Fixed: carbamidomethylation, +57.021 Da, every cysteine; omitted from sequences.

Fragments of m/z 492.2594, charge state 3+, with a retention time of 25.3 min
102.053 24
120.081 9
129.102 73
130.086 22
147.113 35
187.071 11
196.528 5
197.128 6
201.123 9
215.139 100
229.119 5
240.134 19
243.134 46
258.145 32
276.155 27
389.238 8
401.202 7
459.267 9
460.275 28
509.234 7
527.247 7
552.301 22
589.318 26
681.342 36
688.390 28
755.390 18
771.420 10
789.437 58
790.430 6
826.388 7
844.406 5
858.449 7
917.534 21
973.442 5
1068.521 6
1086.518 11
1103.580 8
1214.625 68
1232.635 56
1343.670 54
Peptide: LEEGEKTVEALEK
Match probability: 0.99
Could also be: n/a
Calculated monoisotopic mass: 1473.7563 Da | Mass error: +0.1 ppm | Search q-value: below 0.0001 | From protein: Phenol 2-monooxygenase (SMACR_06784, A0A8S8ZNQ0) | Location: 619-631
Peak annotations:
- a(2), 215.139
- y(1)-H2O, 129.102
- y(11)-H2O, 1214.625
- y(7), 789.437
- y(11), 1232.635
- y(12)-H2O, 1343.670
- b(2), 243.134
- y(12)++, 681.342
- y(1), 147.113
- y(2)-H2O, 258.145
- y(6), 688.390
- y(4), 460.275
- y(2), 276.155
- y(5), 589.318
- y(1)-NH3, 130.086
- y(10)++, 552.301
- y(8), 917.534
- b(10), 1086.518
- int(EG), 187.071
- y(7)-H2O, 771.420
- y(8)++, 459.267
- int(TV), 201.123
- y(10), 1103.580
- y(3), 389.238
- int(TVEA), 401.202
- b(10)-H2O, 1068.521
- int(VE), 229.119

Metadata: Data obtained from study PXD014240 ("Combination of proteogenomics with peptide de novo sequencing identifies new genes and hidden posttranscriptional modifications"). Material from Sordaria macrospora was analysed. Experimental condition: strain: R19027 (wild type); genotype: wild type; genome: PRJNA391581; material: mycelium; time: 7 days; medium: BMM liquid medium; method: trypsin digestion, pH 8. Protease used: trypsin.